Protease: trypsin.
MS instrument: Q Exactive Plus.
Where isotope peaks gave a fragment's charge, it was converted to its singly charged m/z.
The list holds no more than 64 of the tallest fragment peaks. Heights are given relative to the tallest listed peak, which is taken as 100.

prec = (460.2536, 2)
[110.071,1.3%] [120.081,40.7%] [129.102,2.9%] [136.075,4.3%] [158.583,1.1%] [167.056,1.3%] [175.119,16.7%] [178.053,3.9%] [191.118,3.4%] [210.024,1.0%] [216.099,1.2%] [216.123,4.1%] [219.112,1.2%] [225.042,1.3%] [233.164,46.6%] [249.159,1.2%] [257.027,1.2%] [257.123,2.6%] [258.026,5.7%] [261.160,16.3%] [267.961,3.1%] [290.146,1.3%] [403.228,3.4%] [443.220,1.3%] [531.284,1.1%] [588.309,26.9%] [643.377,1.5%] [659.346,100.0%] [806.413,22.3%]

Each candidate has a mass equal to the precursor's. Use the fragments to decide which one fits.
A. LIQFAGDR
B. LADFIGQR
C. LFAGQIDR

Option C: LFAGQIDR.

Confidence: 0.99
Peak identities: y6 (659.346), a2 (233.164), imm(F) (120.081), y5 (588.309), y7 (806.413), y1 (175.119), b2 (261.160), FA-CO internal (191.118), y3 (403.228), AGQ internal (257.123), y2 (290.146), FA internal (219.112), y4 (531.284)